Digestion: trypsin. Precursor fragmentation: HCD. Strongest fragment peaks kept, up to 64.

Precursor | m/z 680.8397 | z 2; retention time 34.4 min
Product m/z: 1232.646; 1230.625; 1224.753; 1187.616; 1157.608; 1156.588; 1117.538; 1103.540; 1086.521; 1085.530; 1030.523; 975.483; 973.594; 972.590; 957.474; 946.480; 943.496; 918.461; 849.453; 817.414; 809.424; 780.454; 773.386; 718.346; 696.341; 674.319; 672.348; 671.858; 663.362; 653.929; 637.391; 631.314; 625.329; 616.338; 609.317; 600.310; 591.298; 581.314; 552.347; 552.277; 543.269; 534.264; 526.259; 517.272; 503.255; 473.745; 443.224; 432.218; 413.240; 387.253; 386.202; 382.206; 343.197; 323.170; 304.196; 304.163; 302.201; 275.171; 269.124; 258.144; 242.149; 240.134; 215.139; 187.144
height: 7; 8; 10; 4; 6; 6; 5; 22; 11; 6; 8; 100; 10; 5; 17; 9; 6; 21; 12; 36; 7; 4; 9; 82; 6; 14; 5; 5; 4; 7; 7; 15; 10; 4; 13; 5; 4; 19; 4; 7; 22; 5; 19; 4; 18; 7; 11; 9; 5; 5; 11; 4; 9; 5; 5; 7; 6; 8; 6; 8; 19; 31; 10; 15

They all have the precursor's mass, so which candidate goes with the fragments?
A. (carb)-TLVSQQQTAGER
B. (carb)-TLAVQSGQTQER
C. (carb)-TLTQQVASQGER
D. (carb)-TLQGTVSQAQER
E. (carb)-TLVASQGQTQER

It is D, (carb)-TLQGTVSQAQER. Matches (b and y ions) = 5 for A, 6 for B, 4 for C, 13 for D and 6 for E.

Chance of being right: 0.99
Labelled peaks: b2-H2O 240.13, int(LQ) 242.15, b2 258.14, y2 304.16, b3 386.20, y3 432.22, b4 443.22, y4 503.26, b5-H2O 526.26, y10-H2O 2+ 543.27, y10 2+ 552.28, b6-H2O 625.33, y5 631.31, y6 718.35, y7 817.41, y8 918.46, y9-H2O 957.47, y9 975.48, y10-H2O 1085.53, y10-NH3 1086.52, y10 1103.54